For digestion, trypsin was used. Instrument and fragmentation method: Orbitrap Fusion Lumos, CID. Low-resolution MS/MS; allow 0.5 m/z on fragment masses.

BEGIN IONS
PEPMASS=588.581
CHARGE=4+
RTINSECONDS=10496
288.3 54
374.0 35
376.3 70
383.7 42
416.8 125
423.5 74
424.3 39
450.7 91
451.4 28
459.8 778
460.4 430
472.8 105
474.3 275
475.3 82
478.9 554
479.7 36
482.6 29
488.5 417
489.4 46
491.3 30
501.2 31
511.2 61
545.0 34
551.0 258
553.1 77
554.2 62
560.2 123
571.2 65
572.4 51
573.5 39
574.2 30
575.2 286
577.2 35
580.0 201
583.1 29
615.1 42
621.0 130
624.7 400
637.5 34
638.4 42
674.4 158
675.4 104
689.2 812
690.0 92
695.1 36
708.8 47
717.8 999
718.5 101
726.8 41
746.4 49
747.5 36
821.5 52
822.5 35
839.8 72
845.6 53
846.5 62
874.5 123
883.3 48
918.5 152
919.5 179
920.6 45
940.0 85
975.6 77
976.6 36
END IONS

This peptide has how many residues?
A total of 18 residues.

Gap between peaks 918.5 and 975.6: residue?
Here the gap is 57.1, a match for glycine (G) with its residue mass of 57.0.

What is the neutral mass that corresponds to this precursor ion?
2350.295 Da, which is the difference m/z − 1.00728 multiplied by 4.

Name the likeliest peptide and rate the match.
(tmt)-HNPARPVFVEGPFSLWLR
Estimated confidence: 99%

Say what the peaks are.
717.8 -> b11^2, 689.2 -> b10^2, 459.8 -> b10^3 or y7^2, 478.9 -> b11^3, 488.5 -> y8^2, 624.7 -> b9^2 or y16^3, 575.2 -> b8^2, 474.3 -> y3, 674.4 -> y5, 918.5 -> y7, 416.8 -> b9^3, 560.2 -> b3-H2O or b13^3, 475.3 -> y3 13C, 975.6 -> y8, 288.3 -> y2, 821.5 -> y6, 976.6 -> y8 13C, 822.5 -> y6 13C

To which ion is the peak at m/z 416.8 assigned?
Peak m/z 416.8 -> b9^3: the first 9 residues (HNPARPVFV), charge 3+.

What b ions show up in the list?
b8, b9, b10 and b11.